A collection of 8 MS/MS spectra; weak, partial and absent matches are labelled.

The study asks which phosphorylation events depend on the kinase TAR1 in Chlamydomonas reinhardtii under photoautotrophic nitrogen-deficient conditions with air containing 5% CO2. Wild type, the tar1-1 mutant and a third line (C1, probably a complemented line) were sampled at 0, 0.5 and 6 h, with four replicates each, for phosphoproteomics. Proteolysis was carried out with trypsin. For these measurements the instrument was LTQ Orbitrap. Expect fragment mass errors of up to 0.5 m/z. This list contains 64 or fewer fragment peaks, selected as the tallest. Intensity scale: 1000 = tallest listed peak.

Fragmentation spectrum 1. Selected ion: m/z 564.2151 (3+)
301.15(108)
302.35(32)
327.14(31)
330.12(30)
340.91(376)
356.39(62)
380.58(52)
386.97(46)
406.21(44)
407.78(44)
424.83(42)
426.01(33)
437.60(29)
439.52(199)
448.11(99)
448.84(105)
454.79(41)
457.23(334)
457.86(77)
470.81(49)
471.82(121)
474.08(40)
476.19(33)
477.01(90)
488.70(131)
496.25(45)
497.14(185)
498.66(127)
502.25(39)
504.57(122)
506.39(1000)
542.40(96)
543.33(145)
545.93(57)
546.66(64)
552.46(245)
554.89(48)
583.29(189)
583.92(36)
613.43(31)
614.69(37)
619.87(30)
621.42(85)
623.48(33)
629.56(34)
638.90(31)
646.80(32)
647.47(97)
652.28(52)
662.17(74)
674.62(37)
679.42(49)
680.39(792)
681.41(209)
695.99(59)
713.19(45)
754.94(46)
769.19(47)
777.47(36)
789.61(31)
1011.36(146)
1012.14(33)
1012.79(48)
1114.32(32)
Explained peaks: 583.29 is y5 | 680.39 is y6 | 340.91 is y6++ | 695.99 is y12++ | 301.15 is b2 | 662.17 is b5 | 448.84 is b7++ | 1011.36 is b8 | 554.89 is b9++ | 646.80 is y12-H3PO4++ | 457.23 is b8-H3PO4++ | 497.14 is b8-H2O++ | 330.12 is a3 | 506.39 is b8++ or b13+++ | 681.41 is y6 isotope
Assignment: YHGHS(ph)M(ox)SDPGSTYR (70%); or YHGHSM(ox)S(ph)DPGSTYR (25%)

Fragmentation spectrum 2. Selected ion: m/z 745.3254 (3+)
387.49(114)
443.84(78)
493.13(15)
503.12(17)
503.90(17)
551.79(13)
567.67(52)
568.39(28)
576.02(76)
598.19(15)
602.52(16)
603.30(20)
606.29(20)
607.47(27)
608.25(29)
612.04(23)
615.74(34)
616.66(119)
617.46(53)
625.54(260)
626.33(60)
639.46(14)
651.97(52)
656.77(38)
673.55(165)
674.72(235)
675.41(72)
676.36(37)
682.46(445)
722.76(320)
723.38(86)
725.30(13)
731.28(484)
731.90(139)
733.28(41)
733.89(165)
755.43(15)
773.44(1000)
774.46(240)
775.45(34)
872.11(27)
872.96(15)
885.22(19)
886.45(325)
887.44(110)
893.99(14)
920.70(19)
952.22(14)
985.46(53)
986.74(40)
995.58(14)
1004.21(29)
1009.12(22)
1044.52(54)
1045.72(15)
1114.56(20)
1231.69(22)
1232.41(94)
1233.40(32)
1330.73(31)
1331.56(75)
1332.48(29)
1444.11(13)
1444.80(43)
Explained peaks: 773.44 is y7 | 886.45 is y8 | 443.84 is y8++ | 985.46 is y9 | 1114.56 is y10 | 722.76 is y13++ | 674.72 is b11++ | 731.28 is b12++ | 1009.12 is b17++ | 1232.41 is b10-NH3 | 576.02 is b10-H3PO4++ | 682.46 is b12-H3PO4++ | 616.66 is b10-NH3++ or b10-H2O++ | 625.54 is b10++ or b11-H3PO4++ | 774.46 is y7 isotope | 887.44 is y8 isotope | 1233.40 is b10-NH3 isotope
Assignment: QT(ph)S(ph)RASVDDEVLPTDEIAK (45%); or QTS(ph)RAS(ph)VDDEVLPTDEIAK (35%); or QT(ph)SRAS(ph)VDDEVLPTDEIAK (20%)

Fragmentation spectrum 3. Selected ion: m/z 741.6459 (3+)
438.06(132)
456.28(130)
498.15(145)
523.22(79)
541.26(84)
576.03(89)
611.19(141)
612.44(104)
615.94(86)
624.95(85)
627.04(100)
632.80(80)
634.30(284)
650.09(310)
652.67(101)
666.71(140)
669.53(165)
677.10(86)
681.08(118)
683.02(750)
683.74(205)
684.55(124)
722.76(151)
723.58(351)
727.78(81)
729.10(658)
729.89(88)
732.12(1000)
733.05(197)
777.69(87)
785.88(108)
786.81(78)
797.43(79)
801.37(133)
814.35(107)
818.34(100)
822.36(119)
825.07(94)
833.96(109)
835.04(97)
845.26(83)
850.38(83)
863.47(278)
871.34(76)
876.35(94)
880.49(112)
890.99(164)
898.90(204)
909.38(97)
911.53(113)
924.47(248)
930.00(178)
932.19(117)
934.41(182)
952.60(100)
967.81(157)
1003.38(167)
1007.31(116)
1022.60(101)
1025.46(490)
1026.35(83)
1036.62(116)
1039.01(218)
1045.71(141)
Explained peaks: 523.22 is y5 | 880.49 is y8 | 898.90 is y18++ | 934.41 is y19++ | 612.44 is b9 | 801.37 is b18++ | 1003.38 is b22++ | 1039.01 is b23++ | 797.43 is y15-H2O++ | 498.15 is b7 or y9++ | 863.47 is y17++ or y8-NH3
Assignment: AAAAAAAGGGGGY(ph)DSDEEVYAAAK (55%); or AAAAAAAGGGGGYDS(ph)DEEVYAAAK (35%)

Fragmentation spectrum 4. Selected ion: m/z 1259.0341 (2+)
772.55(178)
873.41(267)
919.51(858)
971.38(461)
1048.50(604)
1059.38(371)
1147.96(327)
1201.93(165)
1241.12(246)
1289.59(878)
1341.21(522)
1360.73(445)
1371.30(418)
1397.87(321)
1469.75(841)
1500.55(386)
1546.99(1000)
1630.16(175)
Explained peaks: 919.51 is y8 | 1048.50 is y9 | 1289.59 is y12 | 1360.73 is y13 | 1546.99 is y15 | 971.38 is b8 | 1469.75 is b14 | 772.55 is y7-H2O | 873.41 is b8-H3PO4 | 1059.38 is b10-H3PO4 | 1500.55 is b15-H3PO4
Assignment: (ac)-S(ph)DGVDDLFGEALGAEETSIEQGR (90%)

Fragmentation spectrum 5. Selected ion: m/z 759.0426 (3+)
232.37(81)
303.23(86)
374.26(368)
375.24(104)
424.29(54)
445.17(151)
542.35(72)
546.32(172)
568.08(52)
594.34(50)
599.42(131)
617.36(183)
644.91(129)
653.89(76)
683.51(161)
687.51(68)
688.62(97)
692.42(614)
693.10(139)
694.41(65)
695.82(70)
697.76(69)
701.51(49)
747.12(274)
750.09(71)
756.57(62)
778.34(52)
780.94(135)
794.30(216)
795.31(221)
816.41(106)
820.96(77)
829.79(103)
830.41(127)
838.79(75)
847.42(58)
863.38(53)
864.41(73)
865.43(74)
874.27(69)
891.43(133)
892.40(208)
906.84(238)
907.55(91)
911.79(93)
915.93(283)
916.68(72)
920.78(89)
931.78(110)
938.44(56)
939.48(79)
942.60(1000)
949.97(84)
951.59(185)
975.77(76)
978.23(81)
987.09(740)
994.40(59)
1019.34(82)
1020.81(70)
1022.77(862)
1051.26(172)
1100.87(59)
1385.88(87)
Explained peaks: 303.23 is y3 | 374.26 is y4 | 445.17 is y5 | 546.32 is y6 | 617.36 is y7 | 594.34 is y13++ | 692.42 is y15++ | 892.40 is b9 | 829.79 is b17++ | 865.43 is b18++ | 915.93 is b19++ | 951.59 is b20++ | 987.09 is b21++ | 1022.77 is b22++ | 1051.26 is b23++ | 599.42 is y7-H2O | 683.51 is y15-H2O++ | 847.42 is y19-H3PO4++ | 891.43 is b10-H3PO4 | 750.09 is b15-H2O++ | 780.94 is b17-H3PO4++ | 820.96 is b17-H2O++ | 816.41 is b18-H3PO4++ | 942.60 is b20-H2O++ | 978.23 is b21-H2O++ | 864.41 is a9 | 794.30 is b16++ or b9-H3PO4 | 931.78 is y21-H3PO4++ or y20++ | 375.24 is y4 isotope
Assignment: DLSPAGS(ph)LAPVSPLMAAATAAAGR (50%); or DLS(ph)PAGSLAPVSPLMAAATAAAGR (45%)

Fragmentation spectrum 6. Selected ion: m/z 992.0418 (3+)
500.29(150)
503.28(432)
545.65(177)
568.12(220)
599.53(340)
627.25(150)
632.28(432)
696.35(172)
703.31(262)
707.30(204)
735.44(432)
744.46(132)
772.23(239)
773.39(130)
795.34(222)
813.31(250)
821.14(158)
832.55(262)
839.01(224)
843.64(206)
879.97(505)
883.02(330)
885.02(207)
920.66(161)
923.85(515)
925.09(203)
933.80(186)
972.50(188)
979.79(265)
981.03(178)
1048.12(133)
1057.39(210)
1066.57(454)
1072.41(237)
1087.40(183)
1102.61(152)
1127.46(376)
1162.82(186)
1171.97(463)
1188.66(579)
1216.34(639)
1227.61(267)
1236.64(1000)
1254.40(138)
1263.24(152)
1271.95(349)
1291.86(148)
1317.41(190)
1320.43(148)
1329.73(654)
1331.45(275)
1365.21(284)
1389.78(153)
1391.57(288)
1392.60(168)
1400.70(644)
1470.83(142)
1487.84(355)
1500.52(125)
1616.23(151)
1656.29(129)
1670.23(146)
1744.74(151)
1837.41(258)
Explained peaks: 503.28 is y5 | 632.28 is y6 | 703.31 is y7 | 832.55 is y8 | 879.97 is y16++ | 1066.57 is y19++ | 1188.66 is y21++ | 1317.41 is y23++ | 599.53 is b5 | 972.50 is b8 | 1216.34 is b10 | 1331.45 is b11 | 1171.97 is b20++ | 1236.64 is b21++ | 1271.95 is b22++ | 1329.73 is b23++ | 1365.21 is b24++ | 1400.70 is b25++ | 696.35 is b6-H2O | 1127.46 is b19-H2O++ | 1227.61 is b21-H2O++ | 1263.24 is b22-H2O++ | 1391.57 is b25-H2O++ | 735.44 is b13-H2O++ or y13-H2O++ | 744.46 is y13++ or b13++ | 1087.40 is b9 or b19-H3PO4++ | 1487.84 is b13 or y13
Assignment: LVQEEDEEDEDGVDS(ph)EDEEAEADAAR (90%)

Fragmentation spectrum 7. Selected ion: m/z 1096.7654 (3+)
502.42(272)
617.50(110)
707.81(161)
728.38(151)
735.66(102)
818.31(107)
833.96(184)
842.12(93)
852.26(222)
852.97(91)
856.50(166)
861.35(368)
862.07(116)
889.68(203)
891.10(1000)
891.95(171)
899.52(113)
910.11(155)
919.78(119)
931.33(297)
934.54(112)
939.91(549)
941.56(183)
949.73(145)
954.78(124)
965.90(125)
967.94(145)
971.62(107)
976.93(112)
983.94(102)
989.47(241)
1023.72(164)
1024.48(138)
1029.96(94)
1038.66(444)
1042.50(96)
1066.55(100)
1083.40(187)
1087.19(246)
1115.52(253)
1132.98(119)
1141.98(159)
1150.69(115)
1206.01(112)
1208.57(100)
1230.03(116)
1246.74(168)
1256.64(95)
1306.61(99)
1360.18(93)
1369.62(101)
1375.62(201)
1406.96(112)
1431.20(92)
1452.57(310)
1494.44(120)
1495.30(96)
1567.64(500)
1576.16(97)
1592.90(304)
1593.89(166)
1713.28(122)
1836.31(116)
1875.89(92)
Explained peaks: 971.62 is y10 | 1042.50 is y11 | 1452.57 is y16 | 1567.64 is y17 | 931.33 is b9 | 861.35 is b19++ | 910.11 is b20-H2O++ | 1150.69 is b26-H2O++ | 1431.20 is b33-H2O++ | 1375.62 is b15 or b32++
Assignment: QPSM(ox)GY(ph)GGGGGSAATGFAADPGNAAAGGGGGFEDEF (55%)

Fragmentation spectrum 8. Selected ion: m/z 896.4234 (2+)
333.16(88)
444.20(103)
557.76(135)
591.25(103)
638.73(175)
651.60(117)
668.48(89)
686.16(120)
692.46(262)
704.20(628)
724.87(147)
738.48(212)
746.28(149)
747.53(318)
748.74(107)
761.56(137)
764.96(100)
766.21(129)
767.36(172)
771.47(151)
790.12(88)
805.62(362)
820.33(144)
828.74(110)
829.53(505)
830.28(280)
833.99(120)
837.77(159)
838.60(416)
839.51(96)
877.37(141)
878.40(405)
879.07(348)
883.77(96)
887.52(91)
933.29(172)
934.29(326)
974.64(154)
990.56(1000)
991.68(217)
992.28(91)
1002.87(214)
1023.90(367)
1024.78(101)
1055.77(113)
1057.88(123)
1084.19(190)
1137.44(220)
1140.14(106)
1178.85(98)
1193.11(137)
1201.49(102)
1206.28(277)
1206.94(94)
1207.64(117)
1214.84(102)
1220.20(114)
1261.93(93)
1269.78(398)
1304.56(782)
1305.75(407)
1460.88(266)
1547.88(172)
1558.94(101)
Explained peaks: 333.16 is y3 | 591.25 is y5 | 692.46 is y6 | 805.62 is y7 | 933.29 is y8 | 990.56 is y9 | 1137.44 is y10 | 1304.56 is y11 | 1201.49 is b11 | 1558.94 is b14 | 444.20 is y4-H2O | 747.53 is y14-H3PO4++ | 761.56 is b8-H3PO4 | 1460.88 is b14-H3PO4 | 1547.88 is b15-H3PO4 | 704.20 is y13-H3PO4++ or b7-H3PO4 | 887.52 is parent-H2O++ | 991.68 is y9 isotope
Assignment: ISSTVS(ph)FGQLTEEVSK (90%)